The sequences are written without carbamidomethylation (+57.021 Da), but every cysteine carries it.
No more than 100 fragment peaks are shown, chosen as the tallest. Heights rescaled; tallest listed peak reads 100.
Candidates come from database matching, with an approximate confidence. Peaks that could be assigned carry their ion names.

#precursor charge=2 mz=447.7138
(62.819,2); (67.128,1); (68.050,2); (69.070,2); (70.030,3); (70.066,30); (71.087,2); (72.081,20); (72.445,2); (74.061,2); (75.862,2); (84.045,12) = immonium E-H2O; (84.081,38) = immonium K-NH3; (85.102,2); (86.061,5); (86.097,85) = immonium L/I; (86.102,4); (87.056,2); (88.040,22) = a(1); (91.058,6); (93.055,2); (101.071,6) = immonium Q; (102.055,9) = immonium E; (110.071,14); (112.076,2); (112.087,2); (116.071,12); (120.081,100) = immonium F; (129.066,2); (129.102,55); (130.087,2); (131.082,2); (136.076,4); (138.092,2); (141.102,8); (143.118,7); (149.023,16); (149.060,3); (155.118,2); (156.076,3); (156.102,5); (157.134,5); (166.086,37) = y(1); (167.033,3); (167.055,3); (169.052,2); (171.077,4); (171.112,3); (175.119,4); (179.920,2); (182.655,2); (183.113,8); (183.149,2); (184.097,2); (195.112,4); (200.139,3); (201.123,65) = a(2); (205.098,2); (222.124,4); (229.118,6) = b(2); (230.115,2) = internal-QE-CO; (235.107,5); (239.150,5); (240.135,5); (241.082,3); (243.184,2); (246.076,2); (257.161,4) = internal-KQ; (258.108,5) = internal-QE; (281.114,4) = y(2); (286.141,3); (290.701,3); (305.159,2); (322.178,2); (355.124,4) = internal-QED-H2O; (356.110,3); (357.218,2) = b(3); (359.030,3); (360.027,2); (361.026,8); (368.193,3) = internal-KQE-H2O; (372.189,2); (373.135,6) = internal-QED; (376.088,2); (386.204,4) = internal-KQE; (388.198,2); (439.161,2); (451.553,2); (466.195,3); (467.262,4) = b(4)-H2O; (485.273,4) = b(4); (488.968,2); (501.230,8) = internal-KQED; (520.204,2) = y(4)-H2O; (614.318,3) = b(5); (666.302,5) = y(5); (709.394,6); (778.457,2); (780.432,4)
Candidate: DLKQEDF (very low)
Precursor neutral mass: 893.413 Da

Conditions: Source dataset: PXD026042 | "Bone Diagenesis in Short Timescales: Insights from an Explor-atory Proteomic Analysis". The sample originates from Rattus rattus. Sample details: material: limb bone; extract: acid-insoluble guanidine hydrochloride extract. The protease here was trypsin. The mass spectrometer used for acquisition was Q Exactive HF.